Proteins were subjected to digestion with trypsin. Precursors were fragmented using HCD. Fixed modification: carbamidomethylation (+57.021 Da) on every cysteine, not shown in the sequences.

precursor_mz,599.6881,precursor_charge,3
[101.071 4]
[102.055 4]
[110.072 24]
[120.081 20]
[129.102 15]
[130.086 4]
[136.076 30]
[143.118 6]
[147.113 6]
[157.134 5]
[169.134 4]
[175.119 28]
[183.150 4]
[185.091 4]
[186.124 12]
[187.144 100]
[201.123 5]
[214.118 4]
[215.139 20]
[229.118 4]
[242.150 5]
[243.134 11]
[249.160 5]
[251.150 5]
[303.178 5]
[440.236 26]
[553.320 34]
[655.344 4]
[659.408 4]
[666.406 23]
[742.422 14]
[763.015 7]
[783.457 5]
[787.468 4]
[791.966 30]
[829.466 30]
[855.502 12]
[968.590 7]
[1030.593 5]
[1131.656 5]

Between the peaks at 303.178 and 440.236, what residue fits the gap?
The distance between the peaks is 137.058, which fits the residue mass of histidine (H), 137.059.

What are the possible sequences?
  TLGSLRNILYLLHQR 0.99

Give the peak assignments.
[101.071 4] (Imm-Q)
[102.055 4] (?)
[110.072 24] (Imm-H)
[120.081 20] (?)
[129.102 15] (?)
[130.086 4] (?)
[136.076 30] (Imm-Y)
[143.118 6] (?)
[147.113 6] (?)
[157.134 5] (?)
[169.134 4] (?)
[175.119 28] (y_1)
[183.150 4] (?)
[185.091 4] (?)
[186.124 12] (?)
[187.144 100] (a_2)
[201.123 5] (internal SL)
[214.118 4] (?)
[215.139 20] (b_2)
[229.118 4] (?)
[242.150 5] (?)
[243.134 11] (?)
[249.160 5] (?)
[251.150 5] (internal LH)
[303.178 5] (y_2)
[440.236 26] (y_3)
[553.320 34] (y_4)
[655.344 4] (?)
[659.408 4] (?)
[666.406 23] (y_5)
[742.422 14] (b_7)
[763.015 7] (?)
[783.457 5] (y_13-NH3++)
[787.468 4] (?)
[791.966 30] (y_13++)
[829.466 30] (y_6)
[855.502 12] (b_8)
[968.590 7] (b_9)
[1030.593 5] (?)
[1131.656 5] (b_10)

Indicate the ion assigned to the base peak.
At m/z 187.144: a_2, corresponding to the first 2 residues (TL), charge 1+, minus CO.